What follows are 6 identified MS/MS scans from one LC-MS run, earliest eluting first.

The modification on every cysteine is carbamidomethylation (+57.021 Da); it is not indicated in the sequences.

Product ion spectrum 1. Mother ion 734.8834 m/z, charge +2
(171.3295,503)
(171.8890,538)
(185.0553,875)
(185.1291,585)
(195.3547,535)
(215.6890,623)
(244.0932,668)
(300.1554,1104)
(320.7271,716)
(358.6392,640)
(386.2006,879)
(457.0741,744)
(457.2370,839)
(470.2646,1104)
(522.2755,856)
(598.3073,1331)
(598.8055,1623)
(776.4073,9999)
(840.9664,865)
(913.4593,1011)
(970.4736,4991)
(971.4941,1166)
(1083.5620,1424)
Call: GGSLALGHPFAATGGR, 90%
Monoisotopic mass: 1467.7583 Da; Intensity explained: 59%; Backbone bonds with an ion: 4 of 15
Marked peaks:
776.4073 → y8
970.4736 → y10
1083.5620 → y11
913.4593 → y9
386.2006 → b5
457.2370 → y9++
185.1291 → internal LA

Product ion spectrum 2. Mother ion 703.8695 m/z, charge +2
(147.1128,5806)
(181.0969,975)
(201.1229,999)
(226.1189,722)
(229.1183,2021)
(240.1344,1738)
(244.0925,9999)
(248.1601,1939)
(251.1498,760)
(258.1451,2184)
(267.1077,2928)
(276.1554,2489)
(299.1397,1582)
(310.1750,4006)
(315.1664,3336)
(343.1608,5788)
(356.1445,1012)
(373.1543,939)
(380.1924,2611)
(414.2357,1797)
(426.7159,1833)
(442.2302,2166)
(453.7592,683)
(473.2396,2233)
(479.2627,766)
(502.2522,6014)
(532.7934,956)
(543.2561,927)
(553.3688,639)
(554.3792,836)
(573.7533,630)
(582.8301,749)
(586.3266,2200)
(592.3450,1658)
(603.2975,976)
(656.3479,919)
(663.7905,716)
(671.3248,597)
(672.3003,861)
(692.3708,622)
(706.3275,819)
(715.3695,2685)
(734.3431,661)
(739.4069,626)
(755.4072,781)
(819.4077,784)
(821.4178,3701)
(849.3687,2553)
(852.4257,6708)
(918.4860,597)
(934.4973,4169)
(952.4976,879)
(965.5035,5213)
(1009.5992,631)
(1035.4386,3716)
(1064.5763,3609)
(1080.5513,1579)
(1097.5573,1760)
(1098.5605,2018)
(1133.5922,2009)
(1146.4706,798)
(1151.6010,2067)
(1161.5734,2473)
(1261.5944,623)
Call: GGEVVLHEIYYK, 99%
Monoisotopic mass: 1405.7242 Da; Intensity explained: 62%; Backbone bonds with an ion: 9 of 11
Marked peaks:
244.0925 → b3
852.4257 → y6
147.1128 → y1
343.1608 → b4
965.5035 → y7
934.4973 → b9
310.1750 → y2
821.4178 → b8
1064.5763 → y8
315.1664 → a4
267.1077 → internal HE
715.3695 → y5
380.1924 → internal LHE
473.2396 → y3
586.3266 → y4
442.2302 → b5
229.1183 → internal EV
1098.5605 → b10 isotope
426.7159 → y6++
414.2357 → a5
1097.5573 → b10
201.1229 → internal EV-CO
532.7934 → y8++
543.2561 → internal HEIY
479.2627 → internal VLHE
251.1498 → internal LH
692.3708 → b7

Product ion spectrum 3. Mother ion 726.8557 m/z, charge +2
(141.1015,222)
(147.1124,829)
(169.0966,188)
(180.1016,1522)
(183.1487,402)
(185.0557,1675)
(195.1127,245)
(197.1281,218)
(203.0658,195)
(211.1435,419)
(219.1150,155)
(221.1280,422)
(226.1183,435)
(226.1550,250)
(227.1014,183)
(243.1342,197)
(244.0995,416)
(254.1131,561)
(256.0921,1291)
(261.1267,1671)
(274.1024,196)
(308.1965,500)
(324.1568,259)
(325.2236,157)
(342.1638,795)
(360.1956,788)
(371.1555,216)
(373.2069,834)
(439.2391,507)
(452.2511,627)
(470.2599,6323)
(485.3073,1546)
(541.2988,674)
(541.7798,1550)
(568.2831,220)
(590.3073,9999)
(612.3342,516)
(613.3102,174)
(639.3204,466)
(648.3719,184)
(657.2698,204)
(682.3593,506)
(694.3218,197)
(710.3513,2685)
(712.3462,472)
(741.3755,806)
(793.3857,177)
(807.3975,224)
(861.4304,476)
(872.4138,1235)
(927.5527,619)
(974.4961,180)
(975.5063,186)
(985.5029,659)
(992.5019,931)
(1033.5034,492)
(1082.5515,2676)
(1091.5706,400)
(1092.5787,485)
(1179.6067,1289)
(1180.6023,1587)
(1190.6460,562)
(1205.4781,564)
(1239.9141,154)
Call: DSAPPLMEAAPPEK, 99%
Monoisotopic mass: 1451.6966 Da; Intensity explained: 66%; Backbone bonds with an ion: 11 of 13
Marked peaks:
590.3073 → y11++
470.2599 → y4
1082.5515 → y10
185.0557 → b2-H2O
1180.6023 → y11 isotope
541.7798 → y10++
256.0921 → b3-H2O
1179.6067 → y11
872.4138 → y8
373.2069 → y3
147.1124 → y1
741.3755 → y7
541.2988 → y5
985.5029 → y9
452.2511 → y4-H2O
612.3342 → y6
439.2391 → internal PPLM
308.1965 → internal PPL
639.3204 → internal PPLMEA
211.1435 → internal PL
183.1487 → internal PL-CO
324.1568 → internal PPE
195.1127 → internal PP
141.1015 → internal AP-CO
371.1555 → b4
694.3218 → b7-H2O
274.1024 → b3
203.0658 → b2
169.0966 → internal AP
227.1014 → internal PE
Probably co-isolated: LM(+15.99)VVSEQYPQLK, 2+, precursor 725.89. Ions: b2 261.1267, b3 360.1956, y4 485.3073, y5 648.3719, y8 992.5019, y9 1091.5706, y10 1190.6460

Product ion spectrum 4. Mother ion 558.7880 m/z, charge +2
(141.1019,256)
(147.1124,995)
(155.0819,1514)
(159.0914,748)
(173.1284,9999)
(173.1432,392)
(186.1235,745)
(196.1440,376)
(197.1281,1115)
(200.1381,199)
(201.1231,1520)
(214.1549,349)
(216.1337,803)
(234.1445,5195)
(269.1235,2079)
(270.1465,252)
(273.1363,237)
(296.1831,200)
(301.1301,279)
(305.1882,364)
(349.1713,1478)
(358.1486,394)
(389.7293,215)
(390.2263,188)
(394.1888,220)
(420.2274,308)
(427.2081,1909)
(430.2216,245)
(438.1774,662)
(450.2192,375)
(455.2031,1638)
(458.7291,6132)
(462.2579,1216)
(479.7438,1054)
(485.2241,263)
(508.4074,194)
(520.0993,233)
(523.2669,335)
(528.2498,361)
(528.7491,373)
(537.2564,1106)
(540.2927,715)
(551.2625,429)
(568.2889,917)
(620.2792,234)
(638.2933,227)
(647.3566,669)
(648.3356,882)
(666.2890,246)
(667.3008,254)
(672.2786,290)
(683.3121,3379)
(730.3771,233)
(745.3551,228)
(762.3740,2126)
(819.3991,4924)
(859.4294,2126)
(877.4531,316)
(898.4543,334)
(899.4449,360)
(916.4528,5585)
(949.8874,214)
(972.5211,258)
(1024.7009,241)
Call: SIPGNWIDSK, 99%
Monoisotopic mass: 1115.5611 Da; Intensity explained: 74%; Backbone bonds with an ion: 8 of 9
Marked peaks:
173.1284 → a2
458.7291 → y8++
916.4528 → y8
234.1445 → y2
819.3991 → y7
683.3121 → internal PGNWID
762.3740 → y6
269.1235 → internal PGN
455.2031 → internal PGNW
201.1231 → b2
155.0819 → internal PG
349.1713 → y3
462.2579 → y4
147.1124 → y1
568.2889 → internal PGNWI
648.3356 → y5
216.1337 → y2-H2O
159.0914 → imm(W)
358.1486 → internal GNW
450.2192 → y8-NH3++
301.1301 → internal NW
273.1363 → internal NW-CO
745.3551 → y6-NH3
638.2933 → b6-NH3

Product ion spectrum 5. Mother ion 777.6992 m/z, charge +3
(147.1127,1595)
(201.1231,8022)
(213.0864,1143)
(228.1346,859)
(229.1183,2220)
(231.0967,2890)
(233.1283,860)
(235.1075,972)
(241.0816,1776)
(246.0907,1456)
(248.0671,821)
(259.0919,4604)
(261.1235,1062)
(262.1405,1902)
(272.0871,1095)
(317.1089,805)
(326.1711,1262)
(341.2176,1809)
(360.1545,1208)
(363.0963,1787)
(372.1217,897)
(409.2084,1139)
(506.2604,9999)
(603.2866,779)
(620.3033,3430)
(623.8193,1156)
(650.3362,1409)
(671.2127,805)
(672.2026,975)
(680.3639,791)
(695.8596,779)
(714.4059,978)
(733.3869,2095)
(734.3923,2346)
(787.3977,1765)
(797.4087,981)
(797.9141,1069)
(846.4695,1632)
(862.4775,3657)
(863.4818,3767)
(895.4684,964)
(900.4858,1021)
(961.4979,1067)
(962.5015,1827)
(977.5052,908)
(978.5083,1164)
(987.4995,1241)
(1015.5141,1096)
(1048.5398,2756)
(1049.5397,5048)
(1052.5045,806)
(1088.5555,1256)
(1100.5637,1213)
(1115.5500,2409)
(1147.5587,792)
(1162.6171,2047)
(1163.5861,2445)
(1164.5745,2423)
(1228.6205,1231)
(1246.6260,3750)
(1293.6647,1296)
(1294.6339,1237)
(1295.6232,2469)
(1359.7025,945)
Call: DISCDFSFLGTSTLHSSETVK, 90%
Monoisotopic mass: 2330.0736 Da; Intensity explained: 24%; Backbone bonds with an ion: 9 of 20
Marked peaks:
201.1231 → a2
1246.6260 → y12
229.1183 → b2
363.0963 → internal SCD
787.3977 → y7
147.1127 → y1
650.3362 → y6
1088.5555 → y10
1228.6205 → y12-H2O
623.8193 → y12++
797.9141 → y15++ isotope
900.4858 → y8
797.4087 → y15++
1359.7025 → y13
680.3639 → y13++
Probably co-isolated: EEMNSDLLNPFDK, 2+, precursor 776.35. Ions: b2 259.0919, y2 262.1405, y3 409.2084, y4 506.2604, y5 620.3033, y6 733.3869, y7 846.4695, y8 961.4979

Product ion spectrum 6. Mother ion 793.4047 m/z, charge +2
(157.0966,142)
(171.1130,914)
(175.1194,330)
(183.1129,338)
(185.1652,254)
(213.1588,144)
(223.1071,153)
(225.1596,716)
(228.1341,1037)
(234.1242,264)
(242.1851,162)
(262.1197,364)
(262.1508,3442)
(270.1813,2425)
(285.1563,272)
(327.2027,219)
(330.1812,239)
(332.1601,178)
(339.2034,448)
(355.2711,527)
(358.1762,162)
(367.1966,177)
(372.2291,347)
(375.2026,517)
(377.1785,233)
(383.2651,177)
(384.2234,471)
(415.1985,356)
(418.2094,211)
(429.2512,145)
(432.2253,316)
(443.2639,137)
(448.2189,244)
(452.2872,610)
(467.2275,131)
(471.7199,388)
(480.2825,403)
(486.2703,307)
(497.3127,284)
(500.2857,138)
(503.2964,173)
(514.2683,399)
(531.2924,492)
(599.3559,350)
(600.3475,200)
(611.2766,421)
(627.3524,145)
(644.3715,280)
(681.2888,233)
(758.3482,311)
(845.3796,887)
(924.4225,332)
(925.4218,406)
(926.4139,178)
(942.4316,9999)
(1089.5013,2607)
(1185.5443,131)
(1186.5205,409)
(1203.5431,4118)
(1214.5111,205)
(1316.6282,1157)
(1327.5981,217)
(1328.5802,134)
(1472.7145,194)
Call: IGVINFPSFYADSR, 99%
Monoisotopic mass: 1584.7936 Da; Intensity explained: 81%; Backbone bonds with an ion: 13 of 13
Marked peaks:
942.4316 → y8
1203.5431 → y10
262.1508 → y2
1089.5013 → y9
270.1813 → b3
1316.6282 → y11
228.1341 → internal IN
171.1130 → b2
845.3796 → y7
355.2711 → a4
375.2026 → internal INF
384.2234 → internal GVIN
611.2766 → y5
1186.5205 → y10-NH3
480.2825 → b5-NH3
471.7199 → y8++
262.1197 → internal NF
924.4225 → y8-H2O
175.1194 → y1
758.3482 → y6
497.3127 → b5
644.3715 → b6
234.1242 → internal NF-CO
185.1652 → internal VI-CO
448.2189 → y4
681.2888 → internal PSFYAD
377.1785 → y3
327.2027 → internal VIN
1472.7145 → y13
332.1601 → internal FPS
383.2651 → b4
242.1851 → a3
627.3524 → b6-NH3
213.1588 → internal VI
157.0966 → internal GV
1185.5443 → y10-H2O

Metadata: Peptides were produced with trypsin as the protease. Method used for fragmentation: HCD.